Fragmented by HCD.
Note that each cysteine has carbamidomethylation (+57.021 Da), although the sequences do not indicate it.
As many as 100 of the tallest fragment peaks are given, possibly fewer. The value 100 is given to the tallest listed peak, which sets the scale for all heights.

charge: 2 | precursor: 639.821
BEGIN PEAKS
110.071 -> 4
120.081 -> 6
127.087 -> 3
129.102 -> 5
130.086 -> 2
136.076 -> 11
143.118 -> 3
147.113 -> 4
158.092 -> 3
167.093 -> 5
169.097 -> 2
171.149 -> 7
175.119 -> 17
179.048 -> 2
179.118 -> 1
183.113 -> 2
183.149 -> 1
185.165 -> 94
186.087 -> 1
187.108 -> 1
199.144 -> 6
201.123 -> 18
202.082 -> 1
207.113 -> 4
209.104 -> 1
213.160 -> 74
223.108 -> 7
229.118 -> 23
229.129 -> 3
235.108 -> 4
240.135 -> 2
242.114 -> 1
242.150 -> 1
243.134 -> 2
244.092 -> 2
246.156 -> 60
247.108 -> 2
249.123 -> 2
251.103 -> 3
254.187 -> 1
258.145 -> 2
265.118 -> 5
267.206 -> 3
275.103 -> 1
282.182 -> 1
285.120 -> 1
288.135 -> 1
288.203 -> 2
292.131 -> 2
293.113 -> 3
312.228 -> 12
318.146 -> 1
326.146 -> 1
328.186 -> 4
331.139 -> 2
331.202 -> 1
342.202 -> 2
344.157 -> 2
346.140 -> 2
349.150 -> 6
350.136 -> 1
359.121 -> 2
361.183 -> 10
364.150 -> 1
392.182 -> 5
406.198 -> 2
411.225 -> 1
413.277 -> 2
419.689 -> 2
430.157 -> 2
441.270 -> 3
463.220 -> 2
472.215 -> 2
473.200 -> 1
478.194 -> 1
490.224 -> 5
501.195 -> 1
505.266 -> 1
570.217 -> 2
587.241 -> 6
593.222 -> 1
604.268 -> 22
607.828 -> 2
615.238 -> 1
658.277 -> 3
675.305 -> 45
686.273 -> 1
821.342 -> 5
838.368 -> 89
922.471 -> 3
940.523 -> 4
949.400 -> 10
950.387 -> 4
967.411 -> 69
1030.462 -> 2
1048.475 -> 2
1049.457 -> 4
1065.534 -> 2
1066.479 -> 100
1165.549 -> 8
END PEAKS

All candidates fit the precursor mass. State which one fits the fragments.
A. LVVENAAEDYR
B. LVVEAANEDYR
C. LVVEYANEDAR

Select C (LVVEYANEDAR).

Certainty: 99%
Explained peaks:
m/z 1066.479: y9
m/z 185.165: a2
m/z 838.368: y7
m/z 213.160: b2
m/z 967.411: y8
m/z 246.156: y2
m/z 675.305: y6
m/z 229.118: int(VE)
m/z 604.268: y5
m/z 201.123: int(VE-CO)
m/z 175.119: y1
m/z 312.228: b3
m/z 136.076: Imm-Y
m/z 361.183: y3
m/z 949.400: y8-H2O
m/z 1165.549: y10
m/z 171.149: int(VV-CO)
m/z 587.241: y5-NH3
m/z 349.150: int(YAN)
m/z 199.144: int(VV)
m/z 392.182: int(VEY)
m/z 821.342: y7-NH3
m/z 490.224: y4
m/z 265.118: int(EY-CO)
m/z 207.113: int(YA-CO)
m/z 1049.457: y9-NH3
m/z 235.108: int(YA)
m/z 328.186: int(VVE)
m/z 950.387: y8-NH3
m/z 441.270: b4
m/z 158.092: y1-NH3
m/z 658.277: y6-NH3
m/z 293.113: int(EY)
m/z 229.129: y2-NH3
m/z 472.215: y4-H2O
m/z 244.092: int(NE)
m/z 430.157: int(ANED)
m/z 344.157: y3-NH3
m/z 413.277: a4
m/z 359.121: int(NED)
m/z 419.689: y7 2+
m/z 346.140: int(EYA-H2O)
m/z 463.220: int(VEYA)
m/z 1048.475: y9-H2O
m/z 478.194: int(EYAN)
m/z 364.150: int(EYA)
m/z 275.103: int(EY-H2O)
m/z 186.087: int(AN)
m/z 473.200: y4-NH3